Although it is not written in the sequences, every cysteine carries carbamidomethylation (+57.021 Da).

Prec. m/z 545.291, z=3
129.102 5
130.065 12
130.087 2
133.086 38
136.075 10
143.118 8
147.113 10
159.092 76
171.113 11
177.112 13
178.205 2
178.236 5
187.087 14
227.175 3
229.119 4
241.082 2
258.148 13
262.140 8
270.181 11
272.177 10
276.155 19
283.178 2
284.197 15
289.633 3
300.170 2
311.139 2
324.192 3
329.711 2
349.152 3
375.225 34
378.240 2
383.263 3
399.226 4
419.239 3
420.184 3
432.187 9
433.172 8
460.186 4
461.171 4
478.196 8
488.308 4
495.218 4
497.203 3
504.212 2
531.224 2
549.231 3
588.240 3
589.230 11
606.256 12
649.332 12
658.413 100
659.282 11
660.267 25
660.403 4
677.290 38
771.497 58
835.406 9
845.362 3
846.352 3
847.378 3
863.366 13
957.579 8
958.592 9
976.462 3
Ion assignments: 129.102 is y1-H2O; 130.087 is y1-NH3; 136.075 is Imm-Y; 143.118 is int IG-CO; 147.113 is y1; 159.092 is Imm-W; 171.113 is int IG; 227.175 is int II; 229.119 is int VE; 241.082 is b2-NH3; 258.148 is y2-H2O; 270.181 is int GIV; 272.177 is int WI-CO; 276.155 is y2; 284.197 is int IIG; 300.170 is int WI; 329.711 is y6²⁺; 349.152 is int GYQ; 375.225 is y3; 383.263 is int IGIV; 399.226 is int GIVE; 460.186 is b4-H2O; 461.171 is b4-NH3; 478.196 is b4; 488.308 is y4; 588.240 is b5-H2O; 589.230 is b5-NH3; 606.256 is b5; 658.413 is y6; 659.282 is b6-H2O; 660.267 is b6-NH3; 677.290 is b6; 771.497 is y7; 845.362 is b7-H2O; 846.352 is b7-NH3; 863.366 is b7; 957.579 is y8; 976.462 is b8
Assignment: QEGYQAWIIGIVEK
Estimated confidence: confident, 99%
Modifications: none; Share of listed intensity explained: 76%; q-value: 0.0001; Stretches of unproven order: Q1-Y4, I9-G10

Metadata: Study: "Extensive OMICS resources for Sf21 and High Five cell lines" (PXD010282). The study covers Spodoptera frugiperda and Trichoplusia ni. Conditions of this sample: strain: High Five; material: cells; extract: tryptic peptides, high pH reversed-phase prefractionated; method: MaxQuant Andromeda peak list, HCD FTMS. Digest: trypsin. Charge deconvolution was applied to those fragments whose charge was readable.